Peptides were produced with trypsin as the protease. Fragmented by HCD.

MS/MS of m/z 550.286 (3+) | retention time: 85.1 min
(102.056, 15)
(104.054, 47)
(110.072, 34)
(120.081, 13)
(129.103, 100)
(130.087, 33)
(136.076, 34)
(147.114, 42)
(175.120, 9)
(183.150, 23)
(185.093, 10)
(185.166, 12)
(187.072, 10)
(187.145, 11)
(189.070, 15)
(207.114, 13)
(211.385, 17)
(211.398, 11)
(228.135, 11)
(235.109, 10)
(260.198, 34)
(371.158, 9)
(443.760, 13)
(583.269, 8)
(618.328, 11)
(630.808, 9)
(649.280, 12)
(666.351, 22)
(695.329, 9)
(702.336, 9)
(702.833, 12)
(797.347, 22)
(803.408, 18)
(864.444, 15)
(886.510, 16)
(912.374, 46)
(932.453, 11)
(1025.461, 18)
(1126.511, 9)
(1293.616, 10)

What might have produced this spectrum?
KVQFDVEHYNELK - almost certain, 99%

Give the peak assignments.
147.11 y1
260.20 y2
666.35 y5
803.41 y6
932.45 y7
1293.62 y10
618.33 b5
630.81 b10 2+
695.33 b11 2+
129.10 y1-H2O
130.09 y1-NH3
702.34 y11-H2O 2+
702.83 y11-NH3 2+
102.06 imm. E
110.07 imm. H
120.08 imm. F
136.08 imm. Y

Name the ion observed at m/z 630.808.
m/z 630.808 = b10 2+; the first 10 residues (KVQFDVEHYN), charge 2+.

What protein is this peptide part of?
Calcium uniporter protein, mitochondrial (MCU, Q8IQ70), residues 308 to 320.

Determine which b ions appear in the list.
b5, b10 and b11.